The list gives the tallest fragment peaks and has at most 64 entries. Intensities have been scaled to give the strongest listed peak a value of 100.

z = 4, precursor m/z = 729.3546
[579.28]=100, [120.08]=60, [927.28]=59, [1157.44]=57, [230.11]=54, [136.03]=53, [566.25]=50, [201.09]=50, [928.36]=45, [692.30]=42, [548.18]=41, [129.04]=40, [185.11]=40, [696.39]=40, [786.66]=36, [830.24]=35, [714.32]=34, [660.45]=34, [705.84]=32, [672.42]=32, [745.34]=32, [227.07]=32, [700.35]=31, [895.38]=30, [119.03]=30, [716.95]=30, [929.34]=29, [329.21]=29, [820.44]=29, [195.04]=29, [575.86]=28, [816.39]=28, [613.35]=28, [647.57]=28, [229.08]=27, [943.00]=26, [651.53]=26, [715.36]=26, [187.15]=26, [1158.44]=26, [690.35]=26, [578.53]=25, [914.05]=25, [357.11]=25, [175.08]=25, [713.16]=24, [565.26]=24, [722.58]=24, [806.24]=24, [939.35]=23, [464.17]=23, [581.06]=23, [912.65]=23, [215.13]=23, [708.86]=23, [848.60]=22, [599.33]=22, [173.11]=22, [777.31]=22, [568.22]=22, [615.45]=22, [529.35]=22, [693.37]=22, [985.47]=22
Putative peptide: TQLNEIC[Carbamidomethyl]HVMALLAYPADAQAEHYR
Certainty: 0.90
Close rivals: none
Elemental formula: C127H196N36O39S2 | Theoretical neutral mass: 2913.3902 Da | Cleavages seen: 8 of 24 | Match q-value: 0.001 | From protein: E3 ubiquitin-protein transferase MAEA (Kaz, Q8MSB1) | Protein's organism: Drosophila melanogaster | Observed mass: 2913.389 Da
Fragment matches:
175.08	y1
1157.44	y10
579.28	y10²⁺
696.39	y12²⁺
777.31	y20³⁺
820.44	y21³⁺
230.11	b2
548.18	b9²⁺
705.84	b12²⁺
568.22	b5-H2O
136.03	Y immonium
1158.44	y10 iso1

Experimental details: The study covers Drosophila melanogaster and Homo sapiens. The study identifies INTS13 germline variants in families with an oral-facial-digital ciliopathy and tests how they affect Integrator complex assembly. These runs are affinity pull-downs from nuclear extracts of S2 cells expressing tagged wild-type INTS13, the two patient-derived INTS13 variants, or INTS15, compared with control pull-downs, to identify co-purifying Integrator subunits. Sample conditions: strain: S2. Protease: trypsin. Instrument = Orbitrap Fusion. Expect fragment mass errors of up to 0.5 m/z.